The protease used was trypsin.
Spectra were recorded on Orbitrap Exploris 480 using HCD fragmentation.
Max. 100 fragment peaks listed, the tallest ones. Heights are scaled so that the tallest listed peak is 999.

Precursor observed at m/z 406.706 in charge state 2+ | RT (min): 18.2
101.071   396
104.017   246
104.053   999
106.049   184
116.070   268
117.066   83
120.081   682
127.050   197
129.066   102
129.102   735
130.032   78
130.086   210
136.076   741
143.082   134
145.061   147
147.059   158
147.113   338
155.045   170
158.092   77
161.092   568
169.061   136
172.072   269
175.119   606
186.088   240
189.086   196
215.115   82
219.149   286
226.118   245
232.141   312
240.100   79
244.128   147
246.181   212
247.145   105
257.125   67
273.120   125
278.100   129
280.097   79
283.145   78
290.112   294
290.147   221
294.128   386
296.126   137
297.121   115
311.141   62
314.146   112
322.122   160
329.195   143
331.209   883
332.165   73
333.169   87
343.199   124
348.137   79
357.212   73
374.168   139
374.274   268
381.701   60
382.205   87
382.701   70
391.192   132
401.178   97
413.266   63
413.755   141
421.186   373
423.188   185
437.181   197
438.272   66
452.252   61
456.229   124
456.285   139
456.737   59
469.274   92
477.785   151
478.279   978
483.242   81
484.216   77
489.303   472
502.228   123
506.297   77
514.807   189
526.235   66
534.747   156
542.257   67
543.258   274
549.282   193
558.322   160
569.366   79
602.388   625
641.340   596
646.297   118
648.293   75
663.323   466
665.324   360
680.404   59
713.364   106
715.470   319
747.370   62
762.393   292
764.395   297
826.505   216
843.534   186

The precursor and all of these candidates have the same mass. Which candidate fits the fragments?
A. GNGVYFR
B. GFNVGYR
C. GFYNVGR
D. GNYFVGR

D, namely GNYFVGR.

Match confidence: high
Ion assignments: imm F 120.08, imm Y 136.08, b2-17 155.05, y1-17 158.09, b2 172.07, y1 175.12, y2-17 215.12, y2 232.14, y3 331.21, y4 478.28, y5 641.34
Likely co-fragmented peptide: TSGQQLLDKVK, 3+, precursor 406.23. Ions: y1 147.11, b2 189.09, y2 246.18, b4 374.17, y3 374.27, y4 489.30, b5 502.23, y5 602.39, y6 715.47, y7 843.53